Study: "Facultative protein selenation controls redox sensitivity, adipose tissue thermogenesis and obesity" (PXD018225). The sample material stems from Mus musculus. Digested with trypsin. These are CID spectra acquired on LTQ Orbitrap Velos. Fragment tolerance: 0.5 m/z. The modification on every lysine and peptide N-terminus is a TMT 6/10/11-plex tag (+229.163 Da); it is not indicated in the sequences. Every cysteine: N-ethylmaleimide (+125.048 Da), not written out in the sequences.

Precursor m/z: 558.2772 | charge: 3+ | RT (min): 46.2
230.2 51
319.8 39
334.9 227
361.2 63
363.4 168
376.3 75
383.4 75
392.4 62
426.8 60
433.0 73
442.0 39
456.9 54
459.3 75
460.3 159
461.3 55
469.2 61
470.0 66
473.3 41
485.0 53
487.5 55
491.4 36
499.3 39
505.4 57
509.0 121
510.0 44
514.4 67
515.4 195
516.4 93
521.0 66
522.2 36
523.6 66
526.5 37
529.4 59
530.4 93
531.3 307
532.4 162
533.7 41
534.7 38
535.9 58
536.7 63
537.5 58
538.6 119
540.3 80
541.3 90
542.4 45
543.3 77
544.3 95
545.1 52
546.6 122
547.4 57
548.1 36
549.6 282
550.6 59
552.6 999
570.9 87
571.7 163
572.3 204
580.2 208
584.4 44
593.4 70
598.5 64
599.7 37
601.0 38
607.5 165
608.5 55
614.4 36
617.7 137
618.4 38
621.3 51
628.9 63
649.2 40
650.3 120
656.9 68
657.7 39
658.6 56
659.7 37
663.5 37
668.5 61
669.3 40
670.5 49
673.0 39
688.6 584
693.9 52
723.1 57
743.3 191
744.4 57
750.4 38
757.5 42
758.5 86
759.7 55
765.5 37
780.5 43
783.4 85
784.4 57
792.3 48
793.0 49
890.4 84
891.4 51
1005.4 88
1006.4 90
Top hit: VGECFN[Deamidated]HAVWR (99%)
PTMs: deamidation on N6 | Elemental formula: C73[13C]4H110N19[15N]O20S | Monoisotopic mass: 1671.8031 Da | Precursor error: +4.0 ppm | Explained intensity: 34% | Backbone bonds with an ion: 7 of 10 | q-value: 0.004 | Source protein: Phosphatidylinositol-3-phosphatase SAC1 (Sacm1l, Q9EP69) | Protein positions: 81-91 | Taxon: Mus musculus | Order not shown by the fragments: V1-E3, W10-R11
Peaks accounted for: 361.2 -> y2, 460.3 -> y3, 531.3 -> y4, 668.5 -> y5, 334.9 -> y5 2+, 783.4 -> y6, 580.2 -> y8 2+, 515.4 -> b3, 743.3 -> b4, 890.4 -> b5, 1005.4 -> b6, 571.7 -> b7 2+, 607.5 -> b8 2+, 552.6 -> parent-H2O 3+, 461.3 -> y3 iso1, 744.4 -> b4 iso1, 891.4 -> b5 iso1